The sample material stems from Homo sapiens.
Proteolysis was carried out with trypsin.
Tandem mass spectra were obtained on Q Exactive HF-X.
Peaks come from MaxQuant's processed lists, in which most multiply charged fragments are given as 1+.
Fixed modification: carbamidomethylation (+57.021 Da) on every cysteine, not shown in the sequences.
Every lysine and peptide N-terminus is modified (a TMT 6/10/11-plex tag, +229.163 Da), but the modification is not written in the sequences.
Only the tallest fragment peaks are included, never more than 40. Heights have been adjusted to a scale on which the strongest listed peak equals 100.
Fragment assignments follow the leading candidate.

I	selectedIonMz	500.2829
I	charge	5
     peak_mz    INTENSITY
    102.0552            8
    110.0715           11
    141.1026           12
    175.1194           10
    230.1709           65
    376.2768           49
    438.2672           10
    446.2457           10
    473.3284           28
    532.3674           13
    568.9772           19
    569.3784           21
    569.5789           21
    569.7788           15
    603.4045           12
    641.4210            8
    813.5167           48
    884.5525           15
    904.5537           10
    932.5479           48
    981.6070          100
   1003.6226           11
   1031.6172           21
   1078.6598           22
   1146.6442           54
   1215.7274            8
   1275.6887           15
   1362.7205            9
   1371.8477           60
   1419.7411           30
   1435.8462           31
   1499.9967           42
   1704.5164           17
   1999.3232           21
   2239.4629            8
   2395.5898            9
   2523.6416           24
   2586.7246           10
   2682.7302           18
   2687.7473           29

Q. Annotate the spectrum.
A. 175.1194 is y1+, 813.5167 is y5+, 884.5525 is y6+, 981.6070 is y7+, 1078.6598 is y8+, 446.2457 is b2+, 932.5479 is b4+, 1031.6172 is b5+, 1146.6442 is b6+, 1275.6887 is b7+, 1362.7205 is b8+, 1419.7411 is b9+, 904.5537 is a4+, 1003.6226 is a5+, 102.0552 is imm E, 230.1709 is cleaved tag

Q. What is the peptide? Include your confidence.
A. TDEKVDESGPPAPSKPR [0.99]